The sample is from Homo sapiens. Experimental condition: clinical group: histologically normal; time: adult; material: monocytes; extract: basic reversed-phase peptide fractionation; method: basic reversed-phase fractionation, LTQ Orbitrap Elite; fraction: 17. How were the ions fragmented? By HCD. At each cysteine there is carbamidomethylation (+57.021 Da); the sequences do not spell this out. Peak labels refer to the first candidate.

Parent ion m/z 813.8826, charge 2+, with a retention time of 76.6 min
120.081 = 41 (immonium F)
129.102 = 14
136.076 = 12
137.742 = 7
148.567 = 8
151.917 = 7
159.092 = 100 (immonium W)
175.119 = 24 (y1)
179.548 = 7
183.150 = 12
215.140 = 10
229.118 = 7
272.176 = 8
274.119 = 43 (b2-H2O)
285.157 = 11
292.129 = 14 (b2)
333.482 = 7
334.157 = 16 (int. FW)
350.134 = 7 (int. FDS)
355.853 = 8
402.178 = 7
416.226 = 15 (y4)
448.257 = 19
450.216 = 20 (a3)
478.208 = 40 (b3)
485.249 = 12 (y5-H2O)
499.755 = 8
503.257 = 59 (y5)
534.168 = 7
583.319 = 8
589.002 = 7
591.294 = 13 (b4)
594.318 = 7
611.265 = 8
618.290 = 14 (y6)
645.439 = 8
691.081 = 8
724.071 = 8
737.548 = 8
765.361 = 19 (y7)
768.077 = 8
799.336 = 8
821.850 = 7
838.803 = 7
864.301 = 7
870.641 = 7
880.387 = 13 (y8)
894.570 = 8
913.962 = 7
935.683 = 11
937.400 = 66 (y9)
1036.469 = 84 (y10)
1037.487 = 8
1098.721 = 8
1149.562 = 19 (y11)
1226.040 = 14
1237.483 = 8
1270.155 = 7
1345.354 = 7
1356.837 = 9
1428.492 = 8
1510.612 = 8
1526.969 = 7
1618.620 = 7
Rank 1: [Carbamyl]-TFWIVGDFDSPSGR
Estimated probability: 99%
Modifications: carbamylation on the N-terminus; Chemical formula: C74H103N19O23; Precursor error: +2.0 ppm; Explained intensity: 62%; Backbone bonds with an ion: 10 of 13; Measured neutral mass: 1625.751 Da; Residues the ladder does not order: T1-F2, P11-G13